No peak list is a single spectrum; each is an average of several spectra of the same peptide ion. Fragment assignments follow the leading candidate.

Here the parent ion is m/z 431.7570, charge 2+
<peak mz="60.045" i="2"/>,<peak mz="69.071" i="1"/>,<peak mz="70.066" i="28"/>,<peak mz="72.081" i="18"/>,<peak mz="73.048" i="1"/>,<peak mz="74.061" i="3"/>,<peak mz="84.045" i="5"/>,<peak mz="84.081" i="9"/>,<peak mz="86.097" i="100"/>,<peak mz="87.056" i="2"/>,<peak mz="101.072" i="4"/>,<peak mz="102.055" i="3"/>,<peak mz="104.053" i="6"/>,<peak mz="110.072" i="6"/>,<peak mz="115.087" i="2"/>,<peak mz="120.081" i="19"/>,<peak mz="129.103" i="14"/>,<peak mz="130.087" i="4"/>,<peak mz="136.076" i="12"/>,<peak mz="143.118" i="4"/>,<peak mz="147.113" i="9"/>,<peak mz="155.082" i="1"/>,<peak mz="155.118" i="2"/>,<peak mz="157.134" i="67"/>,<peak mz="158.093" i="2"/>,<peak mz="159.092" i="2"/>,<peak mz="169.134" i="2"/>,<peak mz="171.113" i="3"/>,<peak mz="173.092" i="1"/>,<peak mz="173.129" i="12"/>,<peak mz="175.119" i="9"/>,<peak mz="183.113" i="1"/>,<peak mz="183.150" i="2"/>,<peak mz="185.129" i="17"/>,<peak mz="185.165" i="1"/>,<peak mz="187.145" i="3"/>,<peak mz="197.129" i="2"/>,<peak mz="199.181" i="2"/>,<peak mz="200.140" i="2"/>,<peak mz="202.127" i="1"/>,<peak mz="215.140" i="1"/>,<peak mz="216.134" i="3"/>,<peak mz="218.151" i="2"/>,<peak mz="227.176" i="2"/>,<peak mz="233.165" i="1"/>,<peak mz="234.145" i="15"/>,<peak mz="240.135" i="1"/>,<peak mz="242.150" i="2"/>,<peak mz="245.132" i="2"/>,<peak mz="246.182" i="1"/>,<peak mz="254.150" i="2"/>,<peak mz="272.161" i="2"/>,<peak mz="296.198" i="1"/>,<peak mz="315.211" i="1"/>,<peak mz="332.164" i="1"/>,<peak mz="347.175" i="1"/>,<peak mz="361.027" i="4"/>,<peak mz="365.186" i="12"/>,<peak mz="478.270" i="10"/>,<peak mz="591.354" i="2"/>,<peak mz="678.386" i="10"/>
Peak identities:
ion	m/z
y1	147.113
y2	234.145
y3	365.186
y4	478.270
y5	591.354
y6	678.386
b2	185.129
b3	272.161
y1-H2O	129.103
y1-NH3	130.087
y2-H2O	216.134
y3-H2O	347.175
b3-H2O	254.150
a2	157.134
internal-IL-CO	199.181
internal-IL	227.176
internal-LM	245.132
internal-LMS	332.164
Imm-S	60.045
Imm-K-NH3	84.081
Imm-L/I	86.097
Imm-M	104.053
Top hit: ALSILMSK
P(correct): 99%
Other possibilities: nothing close
Modified residues: none | Molecular formula: C38H71N9O11S | Monoisotopic mass: 861.4994 Da | Intensity explained: 63% | Cleavages seen: 6 of 7 | Source protein: Lipopolysaccharide 1,2-glucosyltransferase (waaJ, P27129) | Protein positions: 200-207 | Species: Escherichia coli | Residues the ladder does not order: A1-L2

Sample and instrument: The sample was taken from Escherichia coli. Precursor fragmentation: HCD.